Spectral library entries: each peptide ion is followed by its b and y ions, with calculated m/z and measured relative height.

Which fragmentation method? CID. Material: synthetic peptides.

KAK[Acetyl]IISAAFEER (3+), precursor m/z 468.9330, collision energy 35
290.640,21.0 y4++
298.710,4.0 b5++
304.162,9.0 y2
326.158,13.0 y5++
342.226,6.0 b6++
361.677,6.0 y6++
370.245,2.0 b3
377.745,15.0 b7++
405.193,17.0 y7++
413.263,100.0 b8++
433.204,25.0 y3
461.735,2.0 y8++
483.329,8.0 b4
486.797,18.0 b9++
518.277,1.0 y9++
551.319,6.0 b10++
580.273,79.0 y4
596.413,11.0 b5
615.840,4.0 b11++
638.848,1.0 y11++
651.310,27.0 y5
683.445,6.0 b6
722.347,4.0 y6
754.482,19.0 b7
809.379,8.0 y7
825.519,13.0 b8

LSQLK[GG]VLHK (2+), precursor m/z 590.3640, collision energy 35
201.123,3.0 b2
284.172,22.0 y2
329.182,13.0 b3
342.706,2.0 b5++
392.240,2.0 b6++
397.256,24.0 y3
426.277,4.0 y6++
442.266,11.0 b4
490.306,20.0 y7++
496.324,40.0 y4
517.311,11.0 b8++
533.822,100.0 y8++
684.404,20.0 b5
738.462,58.0 y5
783.472,20.0 b6
851.546,44.0 y6
896.556,28.0 b7
979.605,10.0 y7
1033.615,40.0 b8
1066.637,2.0 y8

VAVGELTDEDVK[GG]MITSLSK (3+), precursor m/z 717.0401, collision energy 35
234.145,2.0 y2
270.181,4.0 b3
327.203,1.0 b4
347.229,1.0 y3
434.261,6.0 y4
456.245,4.0 b5
511.289,14.0 y8++
535.309,13.0 y5
560.823,5.0 y9++
569.329,4.0 b6
618.337,3.0 y10++
648.393,10.0 y6
670.377,4.0 b7
682.858,6.0 y11++
685.844,4.0 b12++
740.372,10.0 y12++
751.364,3.0 b13++
779.433,12.0 y7
785.404,3.0 b8
790.895,12.0 y13++
807.906,1.0 b14++
847.438,15.0 y14++
858.430,3.0 b15++
901.946,4.0 b16++
911.959,15.0 y15++
914.447,3.0 b9
940.469,47.0 y16++
958.488,3.0 b17++
990.004,100.0 y17++
1002.004,2.0 b18++
1021.571,4.0 y8
1025.522,9.0 y18++
1029.474,3.0 b10
1128.542,5.0 b11

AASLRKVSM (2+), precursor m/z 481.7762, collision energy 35
143.081,8.0 b2
150.058,10.0 y1
230.114,6.0 b3
237.090,49.0 y2
314.200,9.0 b6++
336.159,10.0 y3
363.735,66.0 b7++
367.223,6.0 y6++
407.251,47.0 b8++
410.739,100.0 y7++
446.258,47.0 y8++
464.254,37.0 y4
499.299,10.0 b5
620.355,13.0 y5
627.394,37.0 b6
726.462,83.0 b7
733.439,12.0 y6
813.494,7.0 b8
820.471,37.0 y7
891.508,1.0 y8

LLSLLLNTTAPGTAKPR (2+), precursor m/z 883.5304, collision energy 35
272.172,5.0 y2
314.207,5.0 b3
399.235,2.0 y8++
400.267,5.0 y3
427.292,7.0 b4
471.304,3.0 y4
540.376,10.0 b5
572.352,2.0 y5
613.846,5.0 y12++
629.373,3.0 y6
653.460,5.0 b6
670.388,6.0 y13++
726.426,100.0 y7
747.948,2.0 b15++
767.503,3.0 b7
770.446,17.0 y15++
796.475,4.0 b16++
797.463,36.0 y8
826.988,2.0 y16++
868.550,3.0 b8
898.510,32.0 y9
969.598,2.0 b9
999.558,26.0 y10
1040.635,4.0 b10
1113.601,56.0 y11
1226.685,38.0 y12
1339.769,9.0 y13
1539.885,1.0 y15

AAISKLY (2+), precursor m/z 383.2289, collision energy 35
143.081,25.0 b2
182.081,13.0 y1
256.166,14.0 b3
292.692,1.0 b6++
295.165,2.0 y2
312.192,48.0 y5++
343.198,4.0 b4
347.710,4.0 y6++
423.260,7.0 y3
471.293,2.0 b5
510.292,50.0 y4
584.377,15.0 b6
623.376,100.0 y5
694.413,3.0 y6

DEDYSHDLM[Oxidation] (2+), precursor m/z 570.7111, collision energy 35
166.053,12.0 y1
245.077,33.0 b2
266.115,4.0 y4++
279.137,9.0 y2
360.104,35.0 b3
374.133,2.0 b6++
391.163,2.0 y6++
394.164,4.0 y3
431.646,9.0 b7++
448.676,41.0 y7++
488.188,7.0 b8++
513.198,35.0 y8++
523.167,14.0 b4
531.223,22.0 y4
610.199,4.0 b5
618.255,46.0 y5
747.258,6.0 b6
781.319,47.0 y6
862.285,14.0 b7
896.345,93.0 y7
975.369,100.0 b8

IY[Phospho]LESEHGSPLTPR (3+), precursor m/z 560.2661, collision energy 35
175.119,2.0 y1
243.655,3.0 y4++
272.172,4.0 y2
292.182,5.0 y5++
335.698,1.0 y6++
357.121,42.0 b2
373.219,6.0 y3
432.738,14.0 y8++
470.205,10.0 b3
476.694,37.0 b7++
486.303,7.0 y4
497.259,3.0 y9++
505.205,23.0 b8++
540.775,30.0 y10++
548.721,67.0 b9++
583.356,59.0 y5
597.247,5.0 b10++
599.248,10.0 b4
605.297,16.0 y11++
653.789,16.0 b11++
661.839,100.0 y12++
670.388,12.0 y6
686.280,3.0 b5
704.313,2.0 b12++
727.410,34.0 y7
752.840,3.0 b13++
783.353,58.0 y13++
815.322,7.0 b6
864.469,3.0 y8
1080.543,2.0 y10